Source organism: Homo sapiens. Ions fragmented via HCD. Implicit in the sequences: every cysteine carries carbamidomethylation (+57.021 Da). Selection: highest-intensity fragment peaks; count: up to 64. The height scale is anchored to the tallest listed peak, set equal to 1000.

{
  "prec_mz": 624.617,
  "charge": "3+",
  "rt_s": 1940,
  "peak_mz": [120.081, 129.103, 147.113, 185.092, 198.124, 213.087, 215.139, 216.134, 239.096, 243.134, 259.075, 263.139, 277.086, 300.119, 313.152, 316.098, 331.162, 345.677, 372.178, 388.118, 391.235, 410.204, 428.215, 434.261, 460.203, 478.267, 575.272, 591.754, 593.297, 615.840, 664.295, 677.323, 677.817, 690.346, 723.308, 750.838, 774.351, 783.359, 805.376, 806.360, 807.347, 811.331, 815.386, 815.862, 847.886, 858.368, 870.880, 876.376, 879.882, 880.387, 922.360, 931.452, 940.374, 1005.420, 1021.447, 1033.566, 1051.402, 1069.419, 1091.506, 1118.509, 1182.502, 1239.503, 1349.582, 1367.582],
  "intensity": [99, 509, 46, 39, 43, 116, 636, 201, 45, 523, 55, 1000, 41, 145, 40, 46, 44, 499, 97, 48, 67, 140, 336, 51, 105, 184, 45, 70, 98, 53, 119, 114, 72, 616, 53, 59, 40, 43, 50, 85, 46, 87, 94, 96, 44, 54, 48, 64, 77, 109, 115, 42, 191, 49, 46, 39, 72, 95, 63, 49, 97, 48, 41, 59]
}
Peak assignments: y2 = 263.139, y3 = 391.235, y4 = 478.267, y5 = 593.297, y6 = 690.346, y6 2+ = 345.677, y7 = 805.376, y9 = 1021.447, y10 2+ = 575.272, y12 2+ = 677.323, y13 2+ = 750.838, y15 2+ = 879.882, b2 = 243.134, b3 = 372.178, b6 = 723.308, b10 = 1182.502, b10 2+ = 591.754, y14-H2O 2+ = 806.360, y15-CH4SO 2+ = 847.886, y15-H2O 2+ = 870.880, b10-CH4SO = 1118.509, a2 = 215.139, internal-DP-CO = 185.092, internal-SK-H2O = 198.124, internal-DP = 213.087, internal-SK = 216.134, internal-EM[+15.9949]-H2O = 259.075, internal-EM[+15.9949] = 277.086, internal-PDS = 300.119, internal-DSK-H2O = 313.152, internal-DSK = 331.162, internal-PDSK = 428.215, internal-KDTD = 460.203, immonium F = 120.081, y15 2+ M+1 = 880.387
Peptide call: LEEM[+15.9949]GFKDTDPDSKPF, 0.99
Chemical formula: C82H122N18O30S
Calculated monoisotopic mass: 1870.8295 Da
Explained intensity: 71%
Cleavages seen: 12 of 15
Measured neutral mass: 1870.829 Da
Order not shown by the fragments: G5-F6, D8-T9, P15-F16